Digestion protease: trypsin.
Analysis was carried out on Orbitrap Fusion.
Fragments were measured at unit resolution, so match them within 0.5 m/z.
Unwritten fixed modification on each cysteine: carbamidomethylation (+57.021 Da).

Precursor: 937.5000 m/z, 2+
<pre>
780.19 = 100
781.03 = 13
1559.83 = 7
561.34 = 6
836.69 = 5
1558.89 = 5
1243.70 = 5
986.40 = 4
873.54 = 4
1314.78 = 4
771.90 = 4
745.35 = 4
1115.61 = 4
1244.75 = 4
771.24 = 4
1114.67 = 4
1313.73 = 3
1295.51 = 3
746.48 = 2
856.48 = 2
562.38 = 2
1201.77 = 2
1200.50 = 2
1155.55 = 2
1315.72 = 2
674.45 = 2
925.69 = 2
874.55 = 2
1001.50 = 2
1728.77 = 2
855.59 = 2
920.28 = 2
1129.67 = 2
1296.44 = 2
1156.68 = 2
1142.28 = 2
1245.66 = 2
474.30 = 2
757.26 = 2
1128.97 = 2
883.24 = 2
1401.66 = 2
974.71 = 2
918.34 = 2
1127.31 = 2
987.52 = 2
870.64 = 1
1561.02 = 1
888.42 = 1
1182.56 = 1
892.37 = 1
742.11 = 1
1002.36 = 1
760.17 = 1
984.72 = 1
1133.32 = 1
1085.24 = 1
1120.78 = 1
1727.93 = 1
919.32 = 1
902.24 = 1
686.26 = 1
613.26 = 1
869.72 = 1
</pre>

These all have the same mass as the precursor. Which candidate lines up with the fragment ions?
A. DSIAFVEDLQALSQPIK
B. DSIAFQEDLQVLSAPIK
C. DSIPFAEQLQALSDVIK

C: DSIPFAEQLQALSDVIK.

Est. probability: 99%
Peak labels:
mz,ion
561.34,y5
674.45,y6
745.35,y7
873.54,y8
1114.67,y10
1243.70,y11
1314.78,y12
1558.89,y14
780.19,y14++
836.69,y15++
1200.50,b11
1313.73,b12
1727.93,b16
856.48,y8-NH3
562.38,y5 isotope
746.48,y7 isotope
874.55,y8 isotope
1244.75,y11 isotope
1315.72,y12 isotope